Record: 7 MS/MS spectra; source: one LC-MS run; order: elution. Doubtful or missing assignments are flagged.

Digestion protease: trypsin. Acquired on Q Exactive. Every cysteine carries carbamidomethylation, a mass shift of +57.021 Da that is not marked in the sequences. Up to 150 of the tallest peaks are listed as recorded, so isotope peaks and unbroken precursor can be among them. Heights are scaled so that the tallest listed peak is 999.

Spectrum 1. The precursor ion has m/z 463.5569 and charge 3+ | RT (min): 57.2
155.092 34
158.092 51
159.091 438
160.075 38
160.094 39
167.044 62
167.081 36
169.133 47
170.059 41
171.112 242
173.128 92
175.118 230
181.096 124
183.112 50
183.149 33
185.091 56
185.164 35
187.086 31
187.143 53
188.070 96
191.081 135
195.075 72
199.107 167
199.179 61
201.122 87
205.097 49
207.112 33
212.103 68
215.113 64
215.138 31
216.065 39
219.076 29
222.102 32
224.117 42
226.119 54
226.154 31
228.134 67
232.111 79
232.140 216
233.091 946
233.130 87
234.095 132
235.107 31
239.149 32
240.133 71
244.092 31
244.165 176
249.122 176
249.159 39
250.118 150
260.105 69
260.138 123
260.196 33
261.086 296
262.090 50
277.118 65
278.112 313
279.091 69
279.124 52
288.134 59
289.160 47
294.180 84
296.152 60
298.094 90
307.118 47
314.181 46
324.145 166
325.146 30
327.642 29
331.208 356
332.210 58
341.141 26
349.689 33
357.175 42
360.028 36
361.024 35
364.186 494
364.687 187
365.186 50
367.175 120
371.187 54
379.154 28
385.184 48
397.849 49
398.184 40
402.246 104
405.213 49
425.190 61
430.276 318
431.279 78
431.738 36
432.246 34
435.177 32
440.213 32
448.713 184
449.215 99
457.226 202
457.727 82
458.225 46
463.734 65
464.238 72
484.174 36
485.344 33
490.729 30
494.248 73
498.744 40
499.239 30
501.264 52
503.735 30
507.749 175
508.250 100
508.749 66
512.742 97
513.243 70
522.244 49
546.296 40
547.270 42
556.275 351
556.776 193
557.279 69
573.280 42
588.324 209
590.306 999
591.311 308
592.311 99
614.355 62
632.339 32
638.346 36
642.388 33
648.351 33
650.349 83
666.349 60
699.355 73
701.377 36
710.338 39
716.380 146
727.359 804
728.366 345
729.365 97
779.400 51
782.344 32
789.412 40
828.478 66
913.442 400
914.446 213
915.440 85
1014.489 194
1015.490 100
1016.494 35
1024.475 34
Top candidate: FEPTWHCVVGR at M+1, probability 0.99
Modified residues: only the fixed ones
Fragment annotation:
158.092 y1-NH3
159.091 imm W
160.094 imm W+i
171.112 internal-PT-CO
175.118 y1
181.096 internal-PT-H2O
199.107 internal-PT
215.113 y2-NH3
232.111 internal-CV-CO
232.140 y2
249.122 a2
260.105 internal-CV
260.138 internal-TW-CO
277.118 b2
288.134 internal-TW
296.152 internal-WH-CO
298.094 internal-HC
314.181 y3-NH3
324.145 internal-WH
325.146 internal-WH+i
331.208 y3
332.210 y3+i
364.186 y6²⁺
364.687 y6²⁺+i
365.186 y6²⁺+2i
367.175 internal-PTW-H2O
371.187 y9³⁺
385.184 internal-PTW
425.190 internal-TWH
430.276 y4
431.279 y4+i
448.713 y7-NH3²⁺
449.215 y7-NH3²⁺+i
457.226 y7²⁺
457.727 y7²⁺+i
458.225 y7²⁺+2i
484.174 internal-WHC
498.744 y8-H2O²⁺
499.239 y8-NH3²⁺
507.749 y8²⁺
508.250 y8²⁺+i
508.749 y8²⁺+2i
522.244 internal-PTWH
547.270 y9-H2O²⁺
556.275 y9²⁺
556.776 y9²⁺+i
557.279 y9²⁺+2i
573.280 y5-NH3
590.306 y5
591.311 y5+i
592.311 y5+2i
710.338 y6-NH3
727.359 y6
728.366 y6+i
729.365 y6+2i
913.442 y7
914.446 y7+i
1014.489 y8
1015.490 y8+i
1016.494 y8+2i

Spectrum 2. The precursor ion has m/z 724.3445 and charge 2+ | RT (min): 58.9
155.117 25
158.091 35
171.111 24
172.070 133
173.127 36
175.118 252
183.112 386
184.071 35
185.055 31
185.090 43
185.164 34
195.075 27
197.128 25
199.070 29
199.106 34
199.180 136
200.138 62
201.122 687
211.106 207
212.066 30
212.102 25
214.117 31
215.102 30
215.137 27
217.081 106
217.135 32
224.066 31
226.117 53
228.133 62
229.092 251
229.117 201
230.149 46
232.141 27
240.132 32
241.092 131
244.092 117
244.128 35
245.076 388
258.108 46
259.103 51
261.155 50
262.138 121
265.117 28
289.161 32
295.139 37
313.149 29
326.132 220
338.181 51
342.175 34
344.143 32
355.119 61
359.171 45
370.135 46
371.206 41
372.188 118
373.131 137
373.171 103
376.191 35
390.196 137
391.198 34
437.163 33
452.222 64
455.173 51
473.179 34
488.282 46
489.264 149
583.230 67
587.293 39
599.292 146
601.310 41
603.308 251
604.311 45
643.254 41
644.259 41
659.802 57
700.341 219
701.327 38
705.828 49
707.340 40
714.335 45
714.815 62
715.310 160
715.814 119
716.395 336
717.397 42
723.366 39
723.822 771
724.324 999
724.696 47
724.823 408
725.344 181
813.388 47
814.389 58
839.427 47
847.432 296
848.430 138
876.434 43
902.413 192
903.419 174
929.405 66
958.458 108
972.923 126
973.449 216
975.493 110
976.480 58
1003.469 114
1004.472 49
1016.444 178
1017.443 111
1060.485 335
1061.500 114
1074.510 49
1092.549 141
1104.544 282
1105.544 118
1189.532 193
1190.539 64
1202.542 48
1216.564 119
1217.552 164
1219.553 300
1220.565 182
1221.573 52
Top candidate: EVDEQMINVQN(deam)K, probability 0.45; EVDEQMLNVQN(deam)K, probability 0.40
Fragment annotation (first sequence):
201.122 a2
211.106 b2-H2O
229.117 b2
244.128 y2-H2O
262.138 y2
326.132 b3-H2O
342.175 internal-NVQ
344.143 b3
359.171 internal-MIN
372.188 y3-H2O
373.131 internal-DEQ
373.171 y3-NH3
390.196 y3
391.198 y3+i
455.173 b4-H2O
473.179 b4
489.264 y4
583.230 b5-H2O
603.308 y5
604.311 y5+i
716.395 y6
717.397 y6+i
847.432 y7
848.430 y7+i
958.458 y8-NH3
975.493 y8
1104.544 y9
1105.544 y9+i
1202.542 y10-NH3
1219.553 y10
1220.565 y10+i
1221.573 y10+2i

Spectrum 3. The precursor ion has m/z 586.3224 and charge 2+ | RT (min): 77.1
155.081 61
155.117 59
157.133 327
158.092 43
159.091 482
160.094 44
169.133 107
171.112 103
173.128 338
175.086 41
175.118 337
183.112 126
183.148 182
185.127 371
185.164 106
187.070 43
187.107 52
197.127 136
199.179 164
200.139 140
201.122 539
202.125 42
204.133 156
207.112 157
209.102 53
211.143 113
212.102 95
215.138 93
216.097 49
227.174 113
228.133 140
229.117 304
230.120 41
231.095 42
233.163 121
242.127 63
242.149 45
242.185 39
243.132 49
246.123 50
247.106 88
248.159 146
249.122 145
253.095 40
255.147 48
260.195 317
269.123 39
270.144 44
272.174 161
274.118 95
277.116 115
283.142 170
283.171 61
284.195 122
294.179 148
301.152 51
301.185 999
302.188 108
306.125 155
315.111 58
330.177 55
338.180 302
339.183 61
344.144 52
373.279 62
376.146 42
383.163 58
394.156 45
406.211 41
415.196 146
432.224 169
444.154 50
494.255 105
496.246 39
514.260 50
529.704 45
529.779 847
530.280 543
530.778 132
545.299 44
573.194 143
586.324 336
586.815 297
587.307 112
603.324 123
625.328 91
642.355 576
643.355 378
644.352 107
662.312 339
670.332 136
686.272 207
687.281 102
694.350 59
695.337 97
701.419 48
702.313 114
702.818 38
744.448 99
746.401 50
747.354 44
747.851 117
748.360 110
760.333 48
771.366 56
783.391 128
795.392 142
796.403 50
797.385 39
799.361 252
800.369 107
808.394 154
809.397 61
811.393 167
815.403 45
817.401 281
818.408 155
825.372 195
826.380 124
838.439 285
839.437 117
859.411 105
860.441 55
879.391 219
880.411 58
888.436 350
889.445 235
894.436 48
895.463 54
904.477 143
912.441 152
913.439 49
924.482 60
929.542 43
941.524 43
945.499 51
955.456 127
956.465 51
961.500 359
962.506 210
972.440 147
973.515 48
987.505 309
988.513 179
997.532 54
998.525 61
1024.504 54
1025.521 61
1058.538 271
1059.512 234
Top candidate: LAVAFGTEITK, carrying a sodium ion in place of a proton (+21.982 Da) at an undetermined site, probability 0.90
Fragment annotation:
157.133 a2
185.127 b2
242.149 internal-AVA
248.159 y2
284.195 b3
494.255 y9²⁺
529.779 y10²⁺
530.280 y10²⁺+i
530.778 y10²⁺+2i
642.355 b7-H2O
643.355 b7-H2O+i
644.352 b7-H2O+2i
670.332 y6
783.391 a8
811.393 b8
817.401 y7
818.408 y7+i
888.436 y8
889.445 y8+i
924.482 b9
987.505 y9
988.513 y9+i
997.532 a10
1025.521 b10
1058.538 y10

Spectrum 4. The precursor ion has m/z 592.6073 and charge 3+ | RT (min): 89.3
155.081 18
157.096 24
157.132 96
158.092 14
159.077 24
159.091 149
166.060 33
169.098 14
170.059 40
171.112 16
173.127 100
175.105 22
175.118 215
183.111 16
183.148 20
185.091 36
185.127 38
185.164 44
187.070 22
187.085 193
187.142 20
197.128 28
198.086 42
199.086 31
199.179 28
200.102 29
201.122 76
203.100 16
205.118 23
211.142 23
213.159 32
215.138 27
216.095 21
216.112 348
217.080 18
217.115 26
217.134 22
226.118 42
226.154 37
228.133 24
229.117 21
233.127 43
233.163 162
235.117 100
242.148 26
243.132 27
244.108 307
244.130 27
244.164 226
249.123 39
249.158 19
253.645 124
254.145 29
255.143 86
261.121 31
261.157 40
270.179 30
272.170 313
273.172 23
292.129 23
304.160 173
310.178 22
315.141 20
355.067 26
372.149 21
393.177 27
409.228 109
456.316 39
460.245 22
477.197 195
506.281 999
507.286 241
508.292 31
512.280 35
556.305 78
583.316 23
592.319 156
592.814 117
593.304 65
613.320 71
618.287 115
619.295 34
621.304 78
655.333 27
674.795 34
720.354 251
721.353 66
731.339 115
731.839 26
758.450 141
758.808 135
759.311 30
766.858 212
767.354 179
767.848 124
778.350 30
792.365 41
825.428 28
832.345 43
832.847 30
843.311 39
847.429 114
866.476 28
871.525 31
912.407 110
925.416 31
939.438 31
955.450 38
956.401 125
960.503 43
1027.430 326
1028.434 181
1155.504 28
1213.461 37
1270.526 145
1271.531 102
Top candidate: GWALNVEFTDDPHPR and a sodium ion in place of a proton (+21.982 Da), position not fixed by the fragments, probability 0.90
Fragment annotation:
157.132 internal-AL-CO
158.092 y1-NH3
159.091 imm W
175.118 y1
185.127 internal-AL
205.118 y3²⁺
216.112 a2
217.080 internal-TD
217.115 a2+i
228.133 internal-LN
235.117 internal-PH
244.108 b2
249.123 internal-FT
253.645 y4²⁺
254.145 y4²⁺+i
255.143 y2-NH3
272.170 y2
273.172 y2+i
315.141 b3
409.228 y3
506.281 y4
507.286 y4+i
508.292 y4+2i
621.304 y5
674.795 y11²⁺
731.339 y12²⁺
731.839 y12²⁺+i
766.858 y13²⁺
767.354 y13²⁺+i
792.365 b7
939.438 b8
1155.504 b10
1270.526 b11
1271.531 b11+i

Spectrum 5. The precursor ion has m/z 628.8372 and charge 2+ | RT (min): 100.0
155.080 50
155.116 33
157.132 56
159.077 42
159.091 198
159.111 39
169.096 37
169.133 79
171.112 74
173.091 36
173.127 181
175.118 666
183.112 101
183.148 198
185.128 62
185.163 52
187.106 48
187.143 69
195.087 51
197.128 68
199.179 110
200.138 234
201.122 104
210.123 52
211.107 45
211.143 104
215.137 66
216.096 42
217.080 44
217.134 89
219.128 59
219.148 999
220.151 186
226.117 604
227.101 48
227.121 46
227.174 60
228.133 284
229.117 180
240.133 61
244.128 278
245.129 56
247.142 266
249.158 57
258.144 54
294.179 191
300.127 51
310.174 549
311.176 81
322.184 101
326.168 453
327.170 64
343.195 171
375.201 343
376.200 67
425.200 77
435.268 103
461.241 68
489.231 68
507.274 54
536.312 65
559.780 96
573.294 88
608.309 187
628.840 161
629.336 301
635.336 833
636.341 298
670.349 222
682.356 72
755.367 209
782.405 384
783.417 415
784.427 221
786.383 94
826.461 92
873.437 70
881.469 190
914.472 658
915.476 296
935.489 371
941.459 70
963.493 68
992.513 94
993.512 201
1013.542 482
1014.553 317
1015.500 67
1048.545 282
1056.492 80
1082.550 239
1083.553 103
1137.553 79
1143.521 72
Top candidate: FVQVFPLDYK at M+1, probability 0.90
Modified residues: none
Fragment annotation:
219.148 a2
220.151 a2+i
247.142 b2
310.174 y2
311.176 y2+i
326.168 internal-PLD
327.170 internal-PLD+i
375.201 b3
425.200 y3
489.231 internal-PLDY
635.336 y5
636.341 y5+i
782.405 y6
881.469 y7

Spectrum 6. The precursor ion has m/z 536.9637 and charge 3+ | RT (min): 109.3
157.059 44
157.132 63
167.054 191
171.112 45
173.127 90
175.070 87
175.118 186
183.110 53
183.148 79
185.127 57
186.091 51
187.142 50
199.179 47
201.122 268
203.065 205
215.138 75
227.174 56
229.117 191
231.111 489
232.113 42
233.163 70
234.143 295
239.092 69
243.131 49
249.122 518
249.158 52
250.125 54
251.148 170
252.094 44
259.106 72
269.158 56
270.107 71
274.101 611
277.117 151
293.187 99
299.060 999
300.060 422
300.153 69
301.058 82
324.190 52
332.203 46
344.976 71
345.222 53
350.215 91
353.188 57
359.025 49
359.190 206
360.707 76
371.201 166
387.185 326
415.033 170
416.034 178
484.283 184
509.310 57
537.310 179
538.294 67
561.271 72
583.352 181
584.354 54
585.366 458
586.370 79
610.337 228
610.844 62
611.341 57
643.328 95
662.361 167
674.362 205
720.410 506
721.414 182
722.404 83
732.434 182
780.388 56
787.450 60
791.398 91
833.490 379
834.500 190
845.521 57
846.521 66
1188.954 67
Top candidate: EFISDAIIHVLHSK, probability 0.99
Modified residues: none; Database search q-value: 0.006; Specificity: one end was not made by the enzyme
Fragment annotation:
234.143 y2
249.122 a2
250.125 a2+i
259.106 b2-H2O
274.101 internal-SDA
277.117 b2
300.153 internal-DAI
350.215 internal-IHV
353.188 y3-H2O
360.707 y6²⁺
371.201 y3
387.185 internal-ISDA
484.283 y4
509.310 y9²⁺
583.352 y5
584.354 y5+i
610.337 y11²⁺
610.844 y11²⁺+i
611.341 y11²⁺+2i
720.410 y6
721.414 y6+i
833.490 y7
834.500 y7+i

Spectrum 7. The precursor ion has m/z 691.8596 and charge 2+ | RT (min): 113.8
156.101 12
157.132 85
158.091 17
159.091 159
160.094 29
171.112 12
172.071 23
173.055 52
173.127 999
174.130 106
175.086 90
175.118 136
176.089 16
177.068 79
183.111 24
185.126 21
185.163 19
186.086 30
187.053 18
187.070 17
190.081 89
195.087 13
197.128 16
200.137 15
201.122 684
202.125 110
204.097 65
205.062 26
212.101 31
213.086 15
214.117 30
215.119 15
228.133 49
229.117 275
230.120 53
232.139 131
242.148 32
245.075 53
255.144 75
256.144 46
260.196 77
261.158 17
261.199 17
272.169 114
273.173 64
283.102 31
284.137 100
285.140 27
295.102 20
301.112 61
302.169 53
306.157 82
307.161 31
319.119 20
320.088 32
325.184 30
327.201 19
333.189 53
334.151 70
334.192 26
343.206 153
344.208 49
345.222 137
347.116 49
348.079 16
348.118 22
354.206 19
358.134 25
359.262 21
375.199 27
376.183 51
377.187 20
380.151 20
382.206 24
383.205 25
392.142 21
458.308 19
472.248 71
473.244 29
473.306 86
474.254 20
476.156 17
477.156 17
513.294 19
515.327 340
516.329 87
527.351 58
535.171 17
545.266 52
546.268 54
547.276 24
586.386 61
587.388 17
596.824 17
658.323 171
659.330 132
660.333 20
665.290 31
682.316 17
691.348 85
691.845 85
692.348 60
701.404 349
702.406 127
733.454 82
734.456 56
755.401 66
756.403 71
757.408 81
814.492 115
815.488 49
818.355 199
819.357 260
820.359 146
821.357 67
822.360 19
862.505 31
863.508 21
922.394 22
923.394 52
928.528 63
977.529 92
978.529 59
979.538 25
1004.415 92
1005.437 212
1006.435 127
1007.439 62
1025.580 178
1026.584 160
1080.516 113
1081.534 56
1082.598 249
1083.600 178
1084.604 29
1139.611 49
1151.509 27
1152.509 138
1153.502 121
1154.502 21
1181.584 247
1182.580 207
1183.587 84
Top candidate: N(deam)GQGPNLWGIIGR, probability 0.95
Modified residues: deamidation on N1
Fragment annotation:
158.091 y1-NH3
159.091 imm W
160.094 imm W+i
173.055 b2
175.118 y1
232.139 y2
283.102 b3-H2O
301.112 b3
325.184 internal-PNL
345.222 y3
358.134 b4
382.206 internal-GPNL
458.308 y4
513.294 y9²⁺
515.327 y5
516.329 y5+i
665.290 b7-NH3
682.316 b7
701.404 y6
702.406 y6+i
814.492 y7
815.488 y7+i
928.528 y8
1025.580 y9
1026.584 y9+i
1082.598 y10
1083.600 y10+i
1084.604 y10+2i